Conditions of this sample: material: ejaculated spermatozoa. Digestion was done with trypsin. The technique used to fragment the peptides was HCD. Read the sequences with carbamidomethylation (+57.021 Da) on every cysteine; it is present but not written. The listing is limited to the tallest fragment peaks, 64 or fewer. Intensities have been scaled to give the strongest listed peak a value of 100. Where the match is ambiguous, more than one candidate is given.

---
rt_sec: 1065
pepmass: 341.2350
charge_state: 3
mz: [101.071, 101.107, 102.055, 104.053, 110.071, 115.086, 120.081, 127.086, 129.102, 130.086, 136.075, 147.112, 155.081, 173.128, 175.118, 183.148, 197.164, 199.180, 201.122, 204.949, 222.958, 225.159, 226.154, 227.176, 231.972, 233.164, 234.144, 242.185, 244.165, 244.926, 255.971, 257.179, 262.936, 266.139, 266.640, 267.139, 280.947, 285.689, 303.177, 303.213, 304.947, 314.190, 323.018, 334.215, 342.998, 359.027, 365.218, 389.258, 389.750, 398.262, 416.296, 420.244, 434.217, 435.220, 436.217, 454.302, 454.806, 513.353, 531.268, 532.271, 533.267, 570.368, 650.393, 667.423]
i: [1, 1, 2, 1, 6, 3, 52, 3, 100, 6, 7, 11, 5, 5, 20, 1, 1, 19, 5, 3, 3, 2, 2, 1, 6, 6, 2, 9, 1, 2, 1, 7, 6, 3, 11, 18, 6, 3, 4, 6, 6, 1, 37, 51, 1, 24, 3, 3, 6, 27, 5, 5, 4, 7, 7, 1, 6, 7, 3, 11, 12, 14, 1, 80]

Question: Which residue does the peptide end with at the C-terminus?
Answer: R, arginine.

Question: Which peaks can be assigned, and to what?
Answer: immonium K 101.107 | y1 175.118 | a2 199.180 | b2 227.176 | y4²⁺ 257.179 | y5²⁺ 285.689 | y2 303.213 | y6²⁺ 334.215 | PGPL internal 365.218 | y7-NH3²⁺ 389.750 | y7²⁺ 398.262 | y3 416.296 | y8²⁺ 454.806 | y4 513.353 | y5 570.368 | y6-NH3 650.393 | y6 667.423

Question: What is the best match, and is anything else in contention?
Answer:
1. LLKPGPLKR (high, 99%)

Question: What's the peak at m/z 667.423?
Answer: What appears at m/z 667.423 is y6, namely the last 6 residues (PGPLKR), charge 1+.

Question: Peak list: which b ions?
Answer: b2.

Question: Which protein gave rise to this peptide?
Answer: Secreted frizzled-related protein 5 (SFRP5, Q5T4F7), residues 229 to 237.